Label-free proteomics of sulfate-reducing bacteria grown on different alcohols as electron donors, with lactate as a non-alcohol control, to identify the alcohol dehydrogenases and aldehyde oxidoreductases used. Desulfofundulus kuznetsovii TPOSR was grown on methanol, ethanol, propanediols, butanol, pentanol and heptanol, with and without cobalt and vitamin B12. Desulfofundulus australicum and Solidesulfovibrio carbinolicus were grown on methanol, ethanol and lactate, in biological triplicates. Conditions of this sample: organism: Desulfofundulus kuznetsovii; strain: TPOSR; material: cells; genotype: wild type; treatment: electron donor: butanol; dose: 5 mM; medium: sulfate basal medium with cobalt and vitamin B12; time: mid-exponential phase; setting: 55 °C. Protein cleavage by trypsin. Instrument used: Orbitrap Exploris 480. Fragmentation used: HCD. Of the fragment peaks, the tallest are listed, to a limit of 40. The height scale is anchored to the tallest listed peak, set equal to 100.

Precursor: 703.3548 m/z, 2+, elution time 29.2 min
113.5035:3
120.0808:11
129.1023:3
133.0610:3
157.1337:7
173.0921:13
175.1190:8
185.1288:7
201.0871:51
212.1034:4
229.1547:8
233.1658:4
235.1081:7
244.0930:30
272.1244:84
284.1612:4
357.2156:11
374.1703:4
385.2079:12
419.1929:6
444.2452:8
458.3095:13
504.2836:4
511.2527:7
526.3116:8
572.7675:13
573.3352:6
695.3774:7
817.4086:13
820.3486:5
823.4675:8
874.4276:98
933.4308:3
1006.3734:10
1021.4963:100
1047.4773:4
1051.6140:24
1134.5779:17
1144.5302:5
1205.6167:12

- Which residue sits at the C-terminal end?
  R, that is, arginine.

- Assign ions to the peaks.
  * 1021.4963 = y9
* 874.4276 = y8
* 272.1244 = b3
* 201.0871 = b2
* 1134.5779 = y10
* 817.4086 = y7
* 458.3095 = y4
* 173.0921 = a2
* 385.2079 = b4
* 1205.6167 = y11
* 120.0808 = immonium F
* 357.2156 = a4
* 175.1190 = y1
* 157.1337 = int. AL-CO
* 185.1288 = int. AL
* 511.2527 = y9^2
* 573.3352 = y5

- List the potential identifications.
  AEALFGDEDALVR [0.99]

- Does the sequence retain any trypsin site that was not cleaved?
  Count: 0.

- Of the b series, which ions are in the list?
  b2, b3 and b4.